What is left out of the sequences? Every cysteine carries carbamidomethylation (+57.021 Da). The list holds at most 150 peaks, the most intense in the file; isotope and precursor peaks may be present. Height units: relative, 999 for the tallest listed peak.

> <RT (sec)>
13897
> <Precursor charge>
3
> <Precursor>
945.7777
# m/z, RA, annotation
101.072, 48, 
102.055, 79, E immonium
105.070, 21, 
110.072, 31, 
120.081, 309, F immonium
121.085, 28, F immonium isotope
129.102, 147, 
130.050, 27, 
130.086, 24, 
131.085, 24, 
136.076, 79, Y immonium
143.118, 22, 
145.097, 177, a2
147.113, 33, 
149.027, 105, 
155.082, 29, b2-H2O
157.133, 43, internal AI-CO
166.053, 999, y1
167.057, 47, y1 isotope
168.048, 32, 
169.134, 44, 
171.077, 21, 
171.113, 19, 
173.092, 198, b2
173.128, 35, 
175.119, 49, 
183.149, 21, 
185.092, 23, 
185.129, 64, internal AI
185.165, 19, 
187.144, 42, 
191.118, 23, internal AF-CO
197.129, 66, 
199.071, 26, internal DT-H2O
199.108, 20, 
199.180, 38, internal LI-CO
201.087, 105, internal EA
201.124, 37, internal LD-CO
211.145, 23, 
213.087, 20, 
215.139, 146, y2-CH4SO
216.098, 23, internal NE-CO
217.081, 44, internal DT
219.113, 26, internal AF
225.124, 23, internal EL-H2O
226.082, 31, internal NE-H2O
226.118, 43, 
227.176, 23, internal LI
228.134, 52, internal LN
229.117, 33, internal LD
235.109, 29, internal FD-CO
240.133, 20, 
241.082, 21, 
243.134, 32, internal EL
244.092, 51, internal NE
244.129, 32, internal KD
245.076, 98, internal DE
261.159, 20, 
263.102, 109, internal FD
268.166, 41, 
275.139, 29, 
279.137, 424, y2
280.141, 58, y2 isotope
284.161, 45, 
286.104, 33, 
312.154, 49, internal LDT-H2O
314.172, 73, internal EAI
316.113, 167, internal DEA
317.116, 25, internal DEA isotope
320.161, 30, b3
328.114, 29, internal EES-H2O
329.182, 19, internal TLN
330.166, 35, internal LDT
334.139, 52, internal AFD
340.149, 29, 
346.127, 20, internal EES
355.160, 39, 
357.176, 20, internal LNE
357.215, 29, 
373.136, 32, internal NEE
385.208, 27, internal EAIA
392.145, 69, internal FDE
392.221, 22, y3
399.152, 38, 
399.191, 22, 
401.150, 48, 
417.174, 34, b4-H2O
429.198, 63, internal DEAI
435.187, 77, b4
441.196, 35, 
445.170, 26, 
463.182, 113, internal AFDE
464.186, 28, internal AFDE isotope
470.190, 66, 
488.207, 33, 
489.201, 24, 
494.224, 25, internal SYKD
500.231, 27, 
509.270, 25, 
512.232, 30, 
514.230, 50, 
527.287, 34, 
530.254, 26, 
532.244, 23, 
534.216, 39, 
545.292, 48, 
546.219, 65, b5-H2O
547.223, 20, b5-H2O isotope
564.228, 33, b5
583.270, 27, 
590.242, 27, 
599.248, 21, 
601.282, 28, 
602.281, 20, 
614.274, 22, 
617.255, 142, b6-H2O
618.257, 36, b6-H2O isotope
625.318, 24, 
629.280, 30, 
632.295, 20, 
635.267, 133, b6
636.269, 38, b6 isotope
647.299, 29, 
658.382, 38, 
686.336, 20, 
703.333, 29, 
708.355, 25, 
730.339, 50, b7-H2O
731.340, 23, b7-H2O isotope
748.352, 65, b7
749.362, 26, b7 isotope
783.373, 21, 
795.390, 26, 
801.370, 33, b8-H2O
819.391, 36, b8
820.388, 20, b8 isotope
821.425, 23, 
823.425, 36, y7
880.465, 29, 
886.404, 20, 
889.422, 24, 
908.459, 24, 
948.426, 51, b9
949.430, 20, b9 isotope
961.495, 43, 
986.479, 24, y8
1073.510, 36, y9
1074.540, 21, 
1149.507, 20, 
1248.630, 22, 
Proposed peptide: TAFDEAIAELDTLNEESYKDSTLIM[Oxidation]
Assignment confidence: very strong
Modified residues: oxidation on M25 | Elemental formula: C122H191N27O48S | Explained intensity: 68% | Backbone bonds with an ion: 14 of 24

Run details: Species of origin: Homo sapiens. Sample details: material: peripheral blood mononuclear cells; treatment: inflammatory stimulation; extract: cytoplasmic protein fraction; method: Q Exactive, shotgun LC-MS/MS. MS/MS fragmentation: HCD.